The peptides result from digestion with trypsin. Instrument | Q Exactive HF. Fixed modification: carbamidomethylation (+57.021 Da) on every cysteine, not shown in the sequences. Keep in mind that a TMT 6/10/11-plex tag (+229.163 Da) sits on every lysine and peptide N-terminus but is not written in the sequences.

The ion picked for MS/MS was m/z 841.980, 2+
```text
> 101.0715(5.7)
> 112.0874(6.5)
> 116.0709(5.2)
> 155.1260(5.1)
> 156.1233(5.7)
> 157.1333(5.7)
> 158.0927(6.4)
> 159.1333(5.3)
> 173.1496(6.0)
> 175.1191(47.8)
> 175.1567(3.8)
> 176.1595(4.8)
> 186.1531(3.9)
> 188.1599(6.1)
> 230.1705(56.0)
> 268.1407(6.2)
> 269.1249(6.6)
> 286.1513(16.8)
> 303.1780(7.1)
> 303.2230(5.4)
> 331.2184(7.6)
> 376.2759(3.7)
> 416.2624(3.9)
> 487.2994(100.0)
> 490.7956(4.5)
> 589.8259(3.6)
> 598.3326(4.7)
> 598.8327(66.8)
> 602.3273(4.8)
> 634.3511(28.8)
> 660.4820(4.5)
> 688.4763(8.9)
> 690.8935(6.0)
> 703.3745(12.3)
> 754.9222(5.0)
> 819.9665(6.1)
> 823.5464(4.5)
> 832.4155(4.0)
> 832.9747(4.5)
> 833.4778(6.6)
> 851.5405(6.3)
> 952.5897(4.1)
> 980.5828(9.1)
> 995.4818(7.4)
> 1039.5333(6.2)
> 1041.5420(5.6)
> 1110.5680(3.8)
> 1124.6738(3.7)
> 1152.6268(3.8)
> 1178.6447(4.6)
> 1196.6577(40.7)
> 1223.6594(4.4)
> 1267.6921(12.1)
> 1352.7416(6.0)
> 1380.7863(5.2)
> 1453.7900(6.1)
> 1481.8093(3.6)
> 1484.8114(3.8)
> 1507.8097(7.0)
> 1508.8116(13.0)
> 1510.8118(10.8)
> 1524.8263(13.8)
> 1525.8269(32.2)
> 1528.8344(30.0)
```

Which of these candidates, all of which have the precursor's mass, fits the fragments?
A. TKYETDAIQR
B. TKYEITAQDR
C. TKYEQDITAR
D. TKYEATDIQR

A, that is, TKYETDAIQR. Looking at matched b and y ions, we get 20 for A, 11 for B, 12 for C and 17 for D.

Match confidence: 99%
Labelled peaks:
175.1191,y1
303.1780,y2
416.2624,y3
487.2994,y4
602.3273,y5
703.3745,y6
832.4155,y7
995.4818,y8
1352.7416,y9
331.2184,b1
688.4763,b2
851.5405,b3
980.5828,b4
1196.6577,b6
598.8327,b6++
1267.6921,b7
634.3511,b7++
1380.7863,b8
690.8935,b8++
754.9222,b9++
158.0927,y1-NH3
286.1513,y2-NH3
1178.6447,b6-H2O
589.8259,b6-H2O++
303.2230,a1
660.4820,a2
823.5464,a3
952.5897,a4
832.9747,precursor-H2O++
101.0715,Q immonium
112.0874,R-NH3 immonium
230.1705,intact tag
833.4778,precursor-H2O++ isotope